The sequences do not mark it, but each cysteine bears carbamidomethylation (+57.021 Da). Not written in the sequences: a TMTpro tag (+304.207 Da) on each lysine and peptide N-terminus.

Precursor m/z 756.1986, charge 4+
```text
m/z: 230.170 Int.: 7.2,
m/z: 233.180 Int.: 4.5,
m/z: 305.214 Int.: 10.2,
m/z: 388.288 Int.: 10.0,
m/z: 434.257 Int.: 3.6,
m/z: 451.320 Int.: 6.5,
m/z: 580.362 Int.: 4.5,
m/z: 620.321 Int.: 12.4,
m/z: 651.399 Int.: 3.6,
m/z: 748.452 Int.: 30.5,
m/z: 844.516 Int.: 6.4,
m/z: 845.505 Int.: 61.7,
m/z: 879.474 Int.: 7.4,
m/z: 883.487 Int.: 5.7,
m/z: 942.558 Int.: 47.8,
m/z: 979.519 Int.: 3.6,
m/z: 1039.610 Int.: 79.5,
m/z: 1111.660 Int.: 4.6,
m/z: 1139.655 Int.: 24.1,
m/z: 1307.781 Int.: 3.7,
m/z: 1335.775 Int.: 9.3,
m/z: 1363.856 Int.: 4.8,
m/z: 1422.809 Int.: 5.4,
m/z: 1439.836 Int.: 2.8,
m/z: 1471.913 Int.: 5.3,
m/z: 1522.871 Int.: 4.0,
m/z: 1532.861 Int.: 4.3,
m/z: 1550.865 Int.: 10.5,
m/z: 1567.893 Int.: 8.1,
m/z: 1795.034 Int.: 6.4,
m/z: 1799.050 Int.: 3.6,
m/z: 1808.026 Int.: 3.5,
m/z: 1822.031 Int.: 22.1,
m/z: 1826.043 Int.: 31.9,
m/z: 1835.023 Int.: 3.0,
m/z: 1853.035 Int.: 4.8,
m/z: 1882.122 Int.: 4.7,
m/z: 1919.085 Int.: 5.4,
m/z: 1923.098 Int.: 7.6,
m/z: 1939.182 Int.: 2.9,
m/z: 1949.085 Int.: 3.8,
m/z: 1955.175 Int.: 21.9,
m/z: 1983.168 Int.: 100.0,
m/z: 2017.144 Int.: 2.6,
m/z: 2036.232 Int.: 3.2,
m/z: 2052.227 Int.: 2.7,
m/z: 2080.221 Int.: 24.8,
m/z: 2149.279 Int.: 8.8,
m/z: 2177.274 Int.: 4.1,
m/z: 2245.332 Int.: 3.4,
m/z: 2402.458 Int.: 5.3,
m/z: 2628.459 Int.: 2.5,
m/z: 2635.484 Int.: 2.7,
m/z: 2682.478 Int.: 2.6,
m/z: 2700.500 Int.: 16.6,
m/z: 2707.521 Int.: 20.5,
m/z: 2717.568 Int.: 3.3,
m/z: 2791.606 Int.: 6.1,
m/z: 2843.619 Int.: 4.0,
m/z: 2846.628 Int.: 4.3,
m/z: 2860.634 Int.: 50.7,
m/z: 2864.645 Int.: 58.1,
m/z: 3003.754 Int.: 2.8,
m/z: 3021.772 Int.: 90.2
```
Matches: {"EADSKPVSQKPPPPAEK": "very strong"}
Theoretical neutral mass: 3020.7653 Da; Mass error: +0.0 ppm; Source protein: BAG family molecular chaperone regulator 3 (Bag3, A6IA08); Position in protein: 347-363
Peak labels: {"y1": 451.320, "y2": 580.362, "y3": 651.399, "y4": 748.452, "y5": 845.505, "y6": 942.558, "y7": 1039.610, "y8": 1471.913, "y14": 2402.458, "b1": 434.257, "b3": 620.321, "b5": 1139.655, "b7": 1335.775, "b8": 1422.809, "b9": 1550.865, "b10": 1983.168, "b11": 2080.221, "b12": 2177.274, "b9-H2O": 1532.861, "a5": 1111.660, "a7": 1307.781, "a9": 1522.871, "a10": 1955.175, "a11": 2052.227, "a12": 2149.279, "prec": 3021.772, "internal-PVSQK": 844.516, "whole tag": 305.214}

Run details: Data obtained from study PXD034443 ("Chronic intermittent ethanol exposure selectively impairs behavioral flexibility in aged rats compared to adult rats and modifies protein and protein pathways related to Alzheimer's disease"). Material from Rattus norvegicus was analysed. Conditions of this sample: material: hippocampus; time: aged (70 weeks old at start); tmt mix: ethanol gavage and water gavage rats; fraction: 4. Digestion enzyme: trypsin. The mass spectrometer was Q Exactive HF.